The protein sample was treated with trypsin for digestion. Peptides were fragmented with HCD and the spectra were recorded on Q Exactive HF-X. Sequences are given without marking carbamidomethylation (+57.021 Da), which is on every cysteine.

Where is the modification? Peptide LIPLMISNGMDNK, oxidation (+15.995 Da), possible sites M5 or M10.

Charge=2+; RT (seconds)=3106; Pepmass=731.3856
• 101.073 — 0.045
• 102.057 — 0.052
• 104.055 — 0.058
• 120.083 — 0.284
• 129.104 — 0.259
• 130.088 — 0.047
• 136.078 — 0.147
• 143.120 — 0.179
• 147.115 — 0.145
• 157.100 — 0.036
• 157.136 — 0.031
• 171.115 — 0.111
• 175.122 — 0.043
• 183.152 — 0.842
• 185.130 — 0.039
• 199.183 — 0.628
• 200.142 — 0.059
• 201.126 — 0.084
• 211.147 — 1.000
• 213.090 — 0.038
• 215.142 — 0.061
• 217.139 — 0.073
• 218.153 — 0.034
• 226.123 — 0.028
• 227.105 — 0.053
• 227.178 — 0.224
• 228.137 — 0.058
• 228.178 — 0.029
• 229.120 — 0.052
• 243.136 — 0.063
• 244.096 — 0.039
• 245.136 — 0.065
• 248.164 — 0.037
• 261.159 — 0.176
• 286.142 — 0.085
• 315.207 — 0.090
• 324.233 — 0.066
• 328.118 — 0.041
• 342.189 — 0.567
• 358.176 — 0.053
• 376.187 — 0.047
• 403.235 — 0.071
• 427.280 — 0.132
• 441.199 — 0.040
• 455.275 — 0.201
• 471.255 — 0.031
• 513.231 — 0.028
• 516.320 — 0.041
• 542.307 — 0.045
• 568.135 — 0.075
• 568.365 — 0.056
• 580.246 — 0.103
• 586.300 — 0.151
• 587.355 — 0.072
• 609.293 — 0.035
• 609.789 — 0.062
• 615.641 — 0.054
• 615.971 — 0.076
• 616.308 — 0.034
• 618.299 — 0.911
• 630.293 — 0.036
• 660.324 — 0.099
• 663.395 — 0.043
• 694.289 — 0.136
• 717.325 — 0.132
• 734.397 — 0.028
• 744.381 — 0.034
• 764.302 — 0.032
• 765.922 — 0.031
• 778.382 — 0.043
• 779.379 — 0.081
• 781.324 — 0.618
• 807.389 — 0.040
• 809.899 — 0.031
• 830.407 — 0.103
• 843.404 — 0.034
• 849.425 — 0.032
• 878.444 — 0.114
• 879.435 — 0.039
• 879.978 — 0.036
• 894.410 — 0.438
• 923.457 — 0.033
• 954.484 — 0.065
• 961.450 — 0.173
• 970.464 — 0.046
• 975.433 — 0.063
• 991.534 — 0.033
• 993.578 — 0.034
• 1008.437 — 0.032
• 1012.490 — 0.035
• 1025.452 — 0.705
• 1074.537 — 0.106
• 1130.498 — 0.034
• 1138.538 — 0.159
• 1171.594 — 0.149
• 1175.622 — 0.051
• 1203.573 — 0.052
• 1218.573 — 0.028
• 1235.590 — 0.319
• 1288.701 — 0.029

The peptide is LIPLMISNGM[Oxidation]DNK; the site is M10. The observation of y6+ at 694.289, y7+ at 781.324 and y8+ at 894.410 is consistent with M10 and inconsistent with M5.

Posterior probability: 99%
Explained peaks: 104.055 is M immonium, 129.104 is y1-H2O+, 130.088 is y1-NH3+, 147.115 is y1+, 199.183 is a2+, 227.178 is b2+, 261.159 is y2+, 324.233 is b3+, 342.189 is internal PLM, 358.176 is y3-H2O+, 376.187 is y3+, 455.275 is internal IPLM, 513.231 is y9++, 542.307 is internal PLMIS, 568.365 is b5+, 580.246 is y5+, 586.300 is y11-CH4SO++, 609.293 is y11-H2O++, 609.789 is y11-NH3++, 618.299 is y11++, 630.293 is y6-CH4SO+, 694.289 is y6+, 717.325 is y7-CH4SO+, 764.302 is y7-NH3+, 781.324 is y7+, 830.407 is y8-CH4SO+, 894.410 is y8+, 961.450 is y9-CH4SO+, 1025.452 is y9+, 1074.537 is y10-CH4SO+, 1138.538 is y10+, 1171.594 is y11-CH4SO+, 1218.573 is y11-NH3+, 1235.590 is y11+